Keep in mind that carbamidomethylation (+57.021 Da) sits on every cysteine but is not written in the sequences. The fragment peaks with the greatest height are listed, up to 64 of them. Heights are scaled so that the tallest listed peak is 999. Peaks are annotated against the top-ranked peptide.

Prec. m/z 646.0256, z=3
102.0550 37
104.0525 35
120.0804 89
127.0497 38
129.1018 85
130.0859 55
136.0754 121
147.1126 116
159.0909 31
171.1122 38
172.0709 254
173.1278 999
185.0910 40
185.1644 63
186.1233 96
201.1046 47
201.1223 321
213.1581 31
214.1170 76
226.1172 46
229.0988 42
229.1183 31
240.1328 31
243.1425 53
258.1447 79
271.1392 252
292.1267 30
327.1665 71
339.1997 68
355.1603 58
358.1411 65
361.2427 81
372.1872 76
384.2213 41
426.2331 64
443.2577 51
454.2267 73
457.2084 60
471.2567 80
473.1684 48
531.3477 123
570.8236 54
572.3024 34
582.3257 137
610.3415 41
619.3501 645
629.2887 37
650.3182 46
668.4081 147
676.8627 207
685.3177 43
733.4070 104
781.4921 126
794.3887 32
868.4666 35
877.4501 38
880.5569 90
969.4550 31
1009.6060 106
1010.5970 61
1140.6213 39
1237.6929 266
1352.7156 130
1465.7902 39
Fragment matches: 147.1126 y1, 361.2427 y3, 531.3477 y5, 668.4081 y6, 781.4921 y7, 880.5569 y8, 1009.6060 y9, 570.8236 y10(2+), 1237.6929 y11, 619.3501 y11(2+), 1352.7156 y12, 676.8627 y12(2+), 1465.7902 y13, 733.4070 y13(2+), 868.4666 y16(2+), 201.1223 b2, 258.1447 b3, 372.1872 b4, 471.2567 b5, 129.1018 y1-18, 130.0859 y1-17, 610.3415 y11-18(2+), 240.1328 b3-18, 355.1603 b4-17, 454.2267 b5-17, 173.1278 a2, 443.2577 a5, 171.1122 internal LG, 172.0709 internal GN, 185.1644 internal VI-28, 186.1233 internal NV-28, 201.1046 internal PM-28, 213.1581 internal VI, 214.1170 internal NV, 229.0988 internal PM, 229.1183 internal ID, 271.1392 internal GNV, 358.1411 internal PME, 384.2213 internal LGNV, 457.2084 internal IDPM, 473.1684 internal DPME, 102.0550 imm E, 104.0525 imm M
Top hit: SLGNVIDPMEVIHGITLK
ID confidence: firm, 99%
Other candidates: none in contention
Mods: none
Precursor mass error: +2.6 ppm
Explained intensity: 83%
From protein: valine--tRNA ligase (AXG93_1390s1080, A0A176W9S8)
Residues: 660-677
Protein's organism: Marchantia polymorpha

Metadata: The specimen is from Marchantia polymorpha. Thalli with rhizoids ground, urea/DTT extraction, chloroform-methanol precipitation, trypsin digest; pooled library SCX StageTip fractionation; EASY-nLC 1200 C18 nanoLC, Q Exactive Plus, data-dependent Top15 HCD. Sample details: run type: fraction series; material: thallus with rhizoids; pooled conditions: Tak-1, Tak-2, Mpfer-1, Mpmri-1; extract: strong cation exchange fractionation; fraction: SCX fraction 8. The proteins underwent trypsin digestion. The peptide ions were fragmented by HCD; the mass spectrometer was Q Exactive Plus.